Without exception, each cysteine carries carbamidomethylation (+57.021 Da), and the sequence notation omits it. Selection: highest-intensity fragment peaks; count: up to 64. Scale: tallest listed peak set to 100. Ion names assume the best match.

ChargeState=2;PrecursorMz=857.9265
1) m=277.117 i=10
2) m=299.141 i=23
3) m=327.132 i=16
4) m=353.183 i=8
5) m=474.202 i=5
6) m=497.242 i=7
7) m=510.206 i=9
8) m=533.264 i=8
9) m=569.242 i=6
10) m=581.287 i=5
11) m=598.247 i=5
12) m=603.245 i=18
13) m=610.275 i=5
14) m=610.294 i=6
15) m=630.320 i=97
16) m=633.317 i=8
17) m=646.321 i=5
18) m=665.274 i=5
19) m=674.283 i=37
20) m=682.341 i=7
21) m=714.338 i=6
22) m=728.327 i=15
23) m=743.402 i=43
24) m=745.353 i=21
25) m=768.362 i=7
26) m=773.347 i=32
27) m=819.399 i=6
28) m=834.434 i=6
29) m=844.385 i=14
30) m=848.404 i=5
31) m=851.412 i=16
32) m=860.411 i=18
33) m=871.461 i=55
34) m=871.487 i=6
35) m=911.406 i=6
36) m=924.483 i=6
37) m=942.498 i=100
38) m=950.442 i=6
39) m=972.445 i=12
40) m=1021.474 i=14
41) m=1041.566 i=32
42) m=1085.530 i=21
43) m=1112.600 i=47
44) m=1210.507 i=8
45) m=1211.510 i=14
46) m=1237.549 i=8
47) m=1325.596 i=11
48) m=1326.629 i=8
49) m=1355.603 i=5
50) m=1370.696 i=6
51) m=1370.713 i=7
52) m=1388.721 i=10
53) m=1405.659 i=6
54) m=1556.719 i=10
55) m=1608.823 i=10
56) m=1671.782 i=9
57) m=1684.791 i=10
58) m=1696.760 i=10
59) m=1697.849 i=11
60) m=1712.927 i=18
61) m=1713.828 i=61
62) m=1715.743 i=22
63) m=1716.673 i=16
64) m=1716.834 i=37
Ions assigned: 533.264 (y4), 630.320 (y5 +P), 743.402 (y6 +L), 871.461 (y7 +Q), 942.498 (y8 +A), 1041.566 (y9 +V), 1112.600 (y10 +A), 1388.721 (y12 +FE), 327.132 (b2 +YY), 474.202 (b3 +F), 603.245 (b4 +E), 674.283 (b5 +A), 773.347 (b6 +V), 844.385 (b7 +A), 972.445 (b8 +Q), 1085.530 (b9 +L), 924.483 (y8-H2O), 1370.713 (y12-H2O), 299.141 (a2), 745.353 (a6), 277.117 (internal FE)
Best match: YYFEAVAQLPQETR (confidence 0.99)
PTMs: none
Calculated monoisotopic mass: 1713.8362 Da
Mass error: +1.3 ppm
Intensity explained: 57%
Cleavages seen: 9 of 13
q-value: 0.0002
Precursor neutral mass: 1713.838 Da
Specificity: one end was not made by the enzyme

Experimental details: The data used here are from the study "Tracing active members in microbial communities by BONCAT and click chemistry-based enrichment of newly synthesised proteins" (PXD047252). The study covers Saccharomyces cerevisiae and Escherichia coli str. K-12 substr. W3110. Experimental condition: extract: newly synthesised protein eluate (amino acid-blocked streptavidin beads). Cleavage enzyme: trypsin. The experiment used Bruker Daltonics timsTOF series as its mass spectrometer.